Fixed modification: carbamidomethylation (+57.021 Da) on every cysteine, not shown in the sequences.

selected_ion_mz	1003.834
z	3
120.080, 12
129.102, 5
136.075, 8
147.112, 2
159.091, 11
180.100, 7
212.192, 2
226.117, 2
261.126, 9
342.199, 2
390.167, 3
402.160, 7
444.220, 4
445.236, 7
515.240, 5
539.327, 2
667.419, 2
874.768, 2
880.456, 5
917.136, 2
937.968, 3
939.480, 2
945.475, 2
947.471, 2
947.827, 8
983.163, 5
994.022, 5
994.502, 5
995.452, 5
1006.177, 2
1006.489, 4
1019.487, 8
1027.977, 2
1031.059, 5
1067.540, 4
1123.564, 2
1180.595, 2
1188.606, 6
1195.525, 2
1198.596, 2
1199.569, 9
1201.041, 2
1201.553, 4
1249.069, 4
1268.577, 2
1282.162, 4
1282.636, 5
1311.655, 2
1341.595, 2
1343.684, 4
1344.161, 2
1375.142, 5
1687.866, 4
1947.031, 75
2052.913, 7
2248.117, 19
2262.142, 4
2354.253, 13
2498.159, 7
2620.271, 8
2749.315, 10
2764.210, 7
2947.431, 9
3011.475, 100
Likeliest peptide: IM[Oxidation]EGPAFNFLDAPAVRVTGADVPM[Oxidation]PYAK
Estimated probability: 0.90
Other contenders: -
Theoretical neutral mass: 3008.4776 Da | Share of listed intensity explained: 19% | Neutral mass: 3008.480 Da | Stretches of unproven order: I1-M2, P5-F7, L10-A12, P13-A27
Fragment assignments:
2248.117,y21
120.080,imm(F)
2749.315,y26
261.126,b2
2620.271,y25
136.075,imm(Y)
129.102,y1-H2O
994.022,y19++
1067.540,y20++
1282.162,y24++
1687.866,y16
390.167,b3
147.112,y1

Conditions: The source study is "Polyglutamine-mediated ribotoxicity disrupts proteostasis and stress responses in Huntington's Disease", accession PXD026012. Species in the dataset: Homo sapiens and Mus musculus. Polysome or detergent-resistant aggregate proteins precipitated with methanol-chloroform, reduced, alkylated and trypsin digested in urea. Peptides were separated by nanoLC on a C18 EASY-Spray column and analysed by data-dependent MS/MS on a Q Exactive Plus or Orbitrap Elite. Conditions of this sample: method: HCD, Orbitrap MS/MS peak list (MaxQuant). The sample was digested using trypsin. Fragment m/z values are singly charged equivalents where a charge could be assigned, and as recorded otherwise.